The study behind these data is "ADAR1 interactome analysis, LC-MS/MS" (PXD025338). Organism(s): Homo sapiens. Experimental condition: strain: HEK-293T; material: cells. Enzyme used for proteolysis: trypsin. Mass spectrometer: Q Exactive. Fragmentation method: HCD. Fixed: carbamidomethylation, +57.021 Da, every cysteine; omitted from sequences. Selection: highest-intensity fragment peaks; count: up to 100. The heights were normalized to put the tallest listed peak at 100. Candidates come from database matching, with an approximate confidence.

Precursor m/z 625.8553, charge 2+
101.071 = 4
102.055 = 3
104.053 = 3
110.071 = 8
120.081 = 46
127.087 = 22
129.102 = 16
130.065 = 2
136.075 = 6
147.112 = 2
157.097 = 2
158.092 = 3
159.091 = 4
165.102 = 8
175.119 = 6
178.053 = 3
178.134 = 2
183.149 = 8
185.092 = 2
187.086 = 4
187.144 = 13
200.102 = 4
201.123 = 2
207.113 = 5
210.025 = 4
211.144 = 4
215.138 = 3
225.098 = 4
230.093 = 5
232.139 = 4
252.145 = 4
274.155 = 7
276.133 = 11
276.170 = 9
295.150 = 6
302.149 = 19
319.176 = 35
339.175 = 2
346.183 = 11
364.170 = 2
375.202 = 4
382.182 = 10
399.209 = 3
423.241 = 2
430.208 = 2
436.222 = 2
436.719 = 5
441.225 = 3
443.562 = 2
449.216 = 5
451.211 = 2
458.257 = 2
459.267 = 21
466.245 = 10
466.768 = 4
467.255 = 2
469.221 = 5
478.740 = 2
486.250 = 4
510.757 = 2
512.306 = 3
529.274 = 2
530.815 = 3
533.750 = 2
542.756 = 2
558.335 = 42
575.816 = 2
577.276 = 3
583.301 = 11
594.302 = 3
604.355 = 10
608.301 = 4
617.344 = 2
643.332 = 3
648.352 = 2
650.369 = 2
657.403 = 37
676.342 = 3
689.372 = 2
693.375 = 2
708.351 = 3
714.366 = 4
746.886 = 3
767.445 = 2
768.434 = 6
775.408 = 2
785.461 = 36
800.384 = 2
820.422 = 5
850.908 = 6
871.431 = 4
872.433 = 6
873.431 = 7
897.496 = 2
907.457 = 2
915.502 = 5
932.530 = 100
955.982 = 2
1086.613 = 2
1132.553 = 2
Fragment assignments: 175.119 = y(1); 232.139 = y(2); 346.183 = y(3); 459.267 = y(4); 558.335 = y(5); 657.403 = y(6); 785.461 = y(7); 932.530 = y(8); 466.768 = y(8) 2+; 319.176 = b(2); 466.245 = b(3); 594.302 = b(4); 693.375 = b(5); 158.092 = y(1)-NH3; 768.434 = y(7)-NH3; 915.502 = y(8)-NH3; 458.257 = y(8)-NH3 2+; 1086.613 = y(9)-NH3; 302.149 = b(2)-NH3; 449.216 = b(3)-NH3; 577.276 = b(4)-NH3; 676.342 = b(5)-NH3; 775.408 = b(6)-NH3; 617.344 = parent-NH3 2+; 276.133 = internal FQ; 375.202 = internal FQV; 101.071 = Imm-Q; 120.081 = Imm-F
Peptide: FK[Carbamyl]FQVVINGR [55%]; [Carbamyl]-FKFQVVINGR [35%]
Source protein: Double-stranded RNA-specific adenosine deaminase (ADAR, P55265) | Protein positions: 535-544 | Observed mass: 1249.696 Da